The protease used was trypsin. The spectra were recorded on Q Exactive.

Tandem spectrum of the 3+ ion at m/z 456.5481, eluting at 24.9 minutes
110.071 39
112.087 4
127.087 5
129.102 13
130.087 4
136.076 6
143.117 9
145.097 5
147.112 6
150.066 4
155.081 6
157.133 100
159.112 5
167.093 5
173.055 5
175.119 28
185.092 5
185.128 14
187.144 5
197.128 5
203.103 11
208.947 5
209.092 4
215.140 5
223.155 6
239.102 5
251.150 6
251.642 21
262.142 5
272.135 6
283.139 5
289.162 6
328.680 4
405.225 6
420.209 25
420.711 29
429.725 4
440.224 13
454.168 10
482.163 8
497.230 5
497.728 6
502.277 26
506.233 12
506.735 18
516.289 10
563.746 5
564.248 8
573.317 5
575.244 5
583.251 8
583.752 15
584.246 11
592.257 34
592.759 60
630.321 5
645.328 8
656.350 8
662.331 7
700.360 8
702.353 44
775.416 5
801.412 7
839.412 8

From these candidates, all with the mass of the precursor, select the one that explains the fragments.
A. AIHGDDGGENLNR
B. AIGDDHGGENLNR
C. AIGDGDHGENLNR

The answer is C, AIGDGDHGENLNR. Match counts for b and y ions: 7 for A, 9 for B and 11 for C.

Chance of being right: 99%
Identified fragments: Imm-H (110.071) | Imm-R-NH3 (112.087) | a2+ (157.133) | int(GD) (173.055) | y1+ (175.119) | b2+ (185.128) | y2-NH3+ (272.135) | y2+ (289.162) | y7++ (420.209) | y9-H2O++ (497.230) | y9-H2O++ isotope (497.728) | y9++ (506.233) | y4+ (516.289) | y10++ (563.746) | y11-H2O++ (583.251) | y11++ (592.257) | y5+ (645.328) | y6+ (702.353) | y7+ (839.412)